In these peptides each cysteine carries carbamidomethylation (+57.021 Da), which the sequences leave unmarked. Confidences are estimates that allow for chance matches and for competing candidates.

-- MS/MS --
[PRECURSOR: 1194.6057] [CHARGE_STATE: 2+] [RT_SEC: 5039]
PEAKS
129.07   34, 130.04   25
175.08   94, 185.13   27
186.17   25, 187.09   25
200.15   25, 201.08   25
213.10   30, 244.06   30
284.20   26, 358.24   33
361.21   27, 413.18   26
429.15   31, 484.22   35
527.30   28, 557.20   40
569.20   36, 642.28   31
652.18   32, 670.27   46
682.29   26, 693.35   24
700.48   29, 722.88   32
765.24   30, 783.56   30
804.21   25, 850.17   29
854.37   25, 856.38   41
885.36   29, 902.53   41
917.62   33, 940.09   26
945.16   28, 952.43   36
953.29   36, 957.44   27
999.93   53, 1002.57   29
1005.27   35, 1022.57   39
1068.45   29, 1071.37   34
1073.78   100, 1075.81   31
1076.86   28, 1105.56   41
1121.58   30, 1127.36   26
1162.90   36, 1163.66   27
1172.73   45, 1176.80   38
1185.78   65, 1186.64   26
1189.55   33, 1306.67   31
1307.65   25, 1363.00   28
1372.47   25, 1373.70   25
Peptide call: TPDDQILALDGKVTLDENAGFR
ID confidence: 99%
Mods: none
Precursor mass error: -0.0 ppm
Matched intensity: 26%
Cleavages seen: 10 of 21
Protein match: Succinate--CoA ligase [ADP-forming] subunit beta (sucC, A0R3M4)
Location: 196-217
Organism: Mycolicibacterium smegmatis
Neutral mass: 2387.197 Da
Order not shown by the fragments: T1-D4, L9-D10, G11-K12, T14-D16, E17-F21
Identified fragments:
y1 175.08
y3-H2O 361.21
b4 429.15
b5 557.20
b6-H2O 652.18
b6 670.27
y6 693.35
b7-H2O 765.24
b7 783.56
b8 854.37
y9 1022.57
y10 1121.58
prec-H2O++ 1185.78
y12 1306.67
y12 M+1 1307.65

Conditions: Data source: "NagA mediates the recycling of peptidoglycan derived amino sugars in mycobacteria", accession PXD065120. The sample was sourced from Mycolicibacterium smegmatis. Conditions of this sample: material: whole cells; medium: Middlebrook 7H9; time: mid-exponential phase (OD600 0.8); genotype: nagA deletion mutant. Protein digestion was performed with trypsin. MS/MS acquired on Orbitrap Fusion. The fragment scans are low resolution (about ±0.5 m/z).